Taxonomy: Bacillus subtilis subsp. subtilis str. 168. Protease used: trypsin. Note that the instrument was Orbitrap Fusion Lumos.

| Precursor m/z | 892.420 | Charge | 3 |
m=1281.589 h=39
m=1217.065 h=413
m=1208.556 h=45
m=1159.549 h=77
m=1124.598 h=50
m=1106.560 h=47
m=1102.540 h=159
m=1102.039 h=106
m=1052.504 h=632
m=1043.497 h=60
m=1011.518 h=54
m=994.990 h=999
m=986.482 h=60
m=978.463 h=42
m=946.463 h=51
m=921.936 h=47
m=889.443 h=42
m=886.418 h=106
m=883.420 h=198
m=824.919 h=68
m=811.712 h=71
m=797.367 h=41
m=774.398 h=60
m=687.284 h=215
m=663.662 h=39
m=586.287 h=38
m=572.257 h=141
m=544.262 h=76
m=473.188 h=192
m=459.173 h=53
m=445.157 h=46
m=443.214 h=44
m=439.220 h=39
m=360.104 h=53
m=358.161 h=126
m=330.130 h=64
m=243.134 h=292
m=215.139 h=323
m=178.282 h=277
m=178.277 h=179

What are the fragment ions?
ion	m/z
y3 +YEK	439.220
y4 +F	586.287
y7 +PAE	883.420
y8 +K	1011.518
y9 +L	1124.598
y13++	774.398
y14++ +T	824.919
y15++ +E	889.443
y16++ +N	946.463
y17++ +P	994.990
y18++ +D	1052.504
y19++ +V	1102.039
y20++ +D	1159.549
y21++ +D	1217.065
y21+++	811.712
y22++ +E	1281.589
b2 +LE	243.134
b3 +D	358.161
b4 +D	473.188
b5 +V	572.257
b6 +D	687.284
y17-NH3++	986.482
y18-H2O++	1043.497
y21-NH3++	1208.556
a2	215.139
a5	544.262
precursor-H2O+++	886.418
internal DDV	330.130
internal EDD	360.104
internal DDVD	445.157
internal EDDV	459.173
y19++ 13C	1102.540

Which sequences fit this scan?
1. LEDDVDPNETTGQHLKPAEFYEK | 0.99